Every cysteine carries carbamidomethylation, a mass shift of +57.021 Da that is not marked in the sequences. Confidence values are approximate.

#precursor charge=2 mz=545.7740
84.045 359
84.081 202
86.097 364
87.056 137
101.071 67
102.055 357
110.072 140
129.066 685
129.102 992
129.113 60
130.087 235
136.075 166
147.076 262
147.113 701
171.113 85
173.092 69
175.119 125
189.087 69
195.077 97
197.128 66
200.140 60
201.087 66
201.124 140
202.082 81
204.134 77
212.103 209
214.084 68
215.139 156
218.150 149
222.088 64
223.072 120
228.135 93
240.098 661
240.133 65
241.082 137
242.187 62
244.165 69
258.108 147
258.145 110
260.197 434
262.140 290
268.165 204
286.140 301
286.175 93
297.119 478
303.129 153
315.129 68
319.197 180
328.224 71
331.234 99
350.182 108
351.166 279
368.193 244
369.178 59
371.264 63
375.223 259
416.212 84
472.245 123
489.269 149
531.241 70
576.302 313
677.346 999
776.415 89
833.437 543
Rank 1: EQGVTSNLDK
Conf.: 99%
Next best: n/a
PTMs: none; Calculated mass: 1089.5302 Da; Mass error: +3.0 ppm; Intensity explained: 63%; Backbone bonds with an ion: 8 of 9; Organism: Caenorhabditis elegans; Observed mass: 1089.533 Da; Order not fixed by the main ion series: E1-Q2
Annotated peaks: {"84.045": "immonium E-H2O", "84.081": "immonium K-NH3", "86.097": "immonium L/I", "87.056": "immonium N", "101.071": "immonium Q", "102.055": "a1", "129.102": "y1-H2O", "130.087": "y1-NH3", "147.113": "y1", "189.087": "internal TS", "200.140": "internal NL-CO", "201.124": "internal VT", "202.082": "internal SN", "228.135": "internal NL", "240.098": "b2-H2O", "240.133": "internal GVT-H2O", "241.082": "b2-NH3", "258.108": "b2", "258.145": "internal GVT", "262.140": "y2", "297.119": "b3-H2O", "303.129": "internal TSN", "315.129": "b3", "375.223": "y3", "416.212": "internal TSNL", "472.245": "y4-NH3", "489.269": "y4", "576.302": "y5", "677.346": "y6", "776.415": "y7", "833.437": "y8"}

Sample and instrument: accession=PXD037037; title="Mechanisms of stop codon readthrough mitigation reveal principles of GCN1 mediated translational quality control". Species in the dataset: Caenorhabditis elegans and Homo sapiens. Cleaved with trypsin. Precursors were fragmented using HCD; instrument: Q Exactive HF.